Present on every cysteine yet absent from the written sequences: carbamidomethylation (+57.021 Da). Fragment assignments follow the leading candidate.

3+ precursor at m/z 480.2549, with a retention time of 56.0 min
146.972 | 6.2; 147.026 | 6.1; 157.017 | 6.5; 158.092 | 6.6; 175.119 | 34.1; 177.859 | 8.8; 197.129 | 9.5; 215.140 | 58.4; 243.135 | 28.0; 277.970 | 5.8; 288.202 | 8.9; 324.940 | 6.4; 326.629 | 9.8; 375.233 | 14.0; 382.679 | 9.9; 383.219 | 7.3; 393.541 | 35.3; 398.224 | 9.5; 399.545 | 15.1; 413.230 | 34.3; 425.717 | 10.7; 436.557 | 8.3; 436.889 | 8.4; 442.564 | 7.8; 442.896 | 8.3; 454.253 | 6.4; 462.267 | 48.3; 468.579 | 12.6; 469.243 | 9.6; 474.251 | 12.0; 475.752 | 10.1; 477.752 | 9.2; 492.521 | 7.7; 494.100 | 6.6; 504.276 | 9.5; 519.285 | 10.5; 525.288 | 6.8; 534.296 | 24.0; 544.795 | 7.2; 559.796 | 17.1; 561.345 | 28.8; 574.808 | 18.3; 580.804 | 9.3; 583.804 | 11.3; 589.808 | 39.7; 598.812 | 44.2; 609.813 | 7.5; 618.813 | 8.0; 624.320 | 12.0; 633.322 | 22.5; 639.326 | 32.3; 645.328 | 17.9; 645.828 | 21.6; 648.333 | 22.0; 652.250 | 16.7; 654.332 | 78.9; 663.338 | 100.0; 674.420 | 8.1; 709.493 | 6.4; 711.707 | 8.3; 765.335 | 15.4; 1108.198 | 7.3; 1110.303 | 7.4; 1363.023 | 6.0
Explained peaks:
663.338 → y11++
654.332 → y11-H2O++
215.140 → a2
462.267 → y4
598.812 → y10++
589.808 → y10-H2O++
175.119 → y1
561.345 → y5
243.135 → b2
534.296 → y9++
652.250 → b5
765.335 → b6
399.545 → y10+++
375.233 → y3
474.251 → parent-H2O+++
469.243 → y8-NH3++
477.752 → y8++
288.202 → y2
674.420 → y6
525.288 → y9-H2O++
158.092 → y1-NH3
Interpretation: LEELELLVSSLR + a calcium ion in place of two protons (+37.947 Da) (site open)
Confidence: 0.90
From protein: Tenascin (Tnc, Q80YX1) | Residues: 126-137 | Species: Mus musculus

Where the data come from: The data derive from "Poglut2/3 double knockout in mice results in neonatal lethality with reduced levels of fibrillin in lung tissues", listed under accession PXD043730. Species sampled: Mus musculus. Digest: trypsin. Instrument: Q Exactive; fragmentation: HCD.